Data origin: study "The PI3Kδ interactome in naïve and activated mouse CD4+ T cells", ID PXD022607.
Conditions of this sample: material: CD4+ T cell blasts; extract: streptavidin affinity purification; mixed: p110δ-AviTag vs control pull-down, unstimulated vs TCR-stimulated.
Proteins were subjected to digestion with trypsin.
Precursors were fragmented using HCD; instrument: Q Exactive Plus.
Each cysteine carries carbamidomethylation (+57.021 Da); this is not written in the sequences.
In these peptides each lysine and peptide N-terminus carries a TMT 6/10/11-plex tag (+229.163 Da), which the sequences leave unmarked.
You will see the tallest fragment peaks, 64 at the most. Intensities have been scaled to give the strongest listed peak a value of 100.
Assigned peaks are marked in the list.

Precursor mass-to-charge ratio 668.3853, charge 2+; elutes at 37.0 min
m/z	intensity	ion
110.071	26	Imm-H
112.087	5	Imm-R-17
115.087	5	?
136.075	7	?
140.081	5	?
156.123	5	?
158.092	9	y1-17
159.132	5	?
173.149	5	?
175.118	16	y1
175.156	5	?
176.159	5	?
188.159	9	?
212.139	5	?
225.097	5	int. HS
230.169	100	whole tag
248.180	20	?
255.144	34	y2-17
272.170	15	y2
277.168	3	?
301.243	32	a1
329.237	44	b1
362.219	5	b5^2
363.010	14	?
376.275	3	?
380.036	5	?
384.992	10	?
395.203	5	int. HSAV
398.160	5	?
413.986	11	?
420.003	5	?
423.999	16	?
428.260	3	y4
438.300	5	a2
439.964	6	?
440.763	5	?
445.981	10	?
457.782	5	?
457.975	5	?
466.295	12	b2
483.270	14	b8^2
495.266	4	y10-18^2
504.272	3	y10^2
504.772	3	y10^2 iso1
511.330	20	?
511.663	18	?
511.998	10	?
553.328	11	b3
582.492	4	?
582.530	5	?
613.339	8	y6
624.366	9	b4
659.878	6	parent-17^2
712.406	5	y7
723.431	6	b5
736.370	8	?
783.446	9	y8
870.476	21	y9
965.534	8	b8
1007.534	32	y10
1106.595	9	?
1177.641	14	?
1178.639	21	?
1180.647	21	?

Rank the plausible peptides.
VHSAVGQGVPR [0.99]

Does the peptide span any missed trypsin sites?
Missed sites: 0.

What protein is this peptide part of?
TBC1 domain family member 1 (Tbc1d1, Q60949), residues 880 to 890.

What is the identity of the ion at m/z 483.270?
The peak at m/z 483.270 is b8^2: the first 8 residues (VHSAVGQG), charge 2+.